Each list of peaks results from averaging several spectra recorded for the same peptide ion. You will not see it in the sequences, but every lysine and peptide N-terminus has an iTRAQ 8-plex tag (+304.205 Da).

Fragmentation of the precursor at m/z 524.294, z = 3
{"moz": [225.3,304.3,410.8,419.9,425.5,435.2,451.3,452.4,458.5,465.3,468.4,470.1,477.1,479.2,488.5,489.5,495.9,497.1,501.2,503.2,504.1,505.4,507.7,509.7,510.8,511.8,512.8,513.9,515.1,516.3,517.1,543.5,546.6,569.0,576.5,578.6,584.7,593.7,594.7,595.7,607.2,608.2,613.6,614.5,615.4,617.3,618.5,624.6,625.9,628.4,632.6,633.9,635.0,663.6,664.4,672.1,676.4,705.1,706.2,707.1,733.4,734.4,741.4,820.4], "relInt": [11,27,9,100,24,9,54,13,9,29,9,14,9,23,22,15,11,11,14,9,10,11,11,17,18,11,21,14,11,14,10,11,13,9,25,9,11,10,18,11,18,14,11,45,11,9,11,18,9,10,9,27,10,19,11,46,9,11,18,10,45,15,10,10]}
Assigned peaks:
ion	m/z
y4²⁺	419.9
y1	451.3
b4	733.4
y2	614.5
y7²⁺	576.5
b6²⁺	479.2
b4 isotope	734.4
y1 isotope	452.4
b3	618.5
y2 isotope	615.4
b5	820.4
b5²⁺ or y4-H2O²⁺	410.8
Shortlist: {"DVVDSHYK": "99%"}
Modified residues: only the fixed ones; Molecular formula: C56[13C]14H111N17[15N]2O21; Monoisotopic mass: 1569.8612 Da; Explained intensity: 33%; Source protein: Glutamine synthetase cytosolic isozyme 1-1 (GLN1-1, Q56WN1); Organism: Arabidopsis thaliana; Order not shown by the fragments: none

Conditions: The biological source of the sample is Arabidopsis thaliana. Fragmentation method: CID. Fragments were measured at unit resolution, so match them within 0.5 m/z.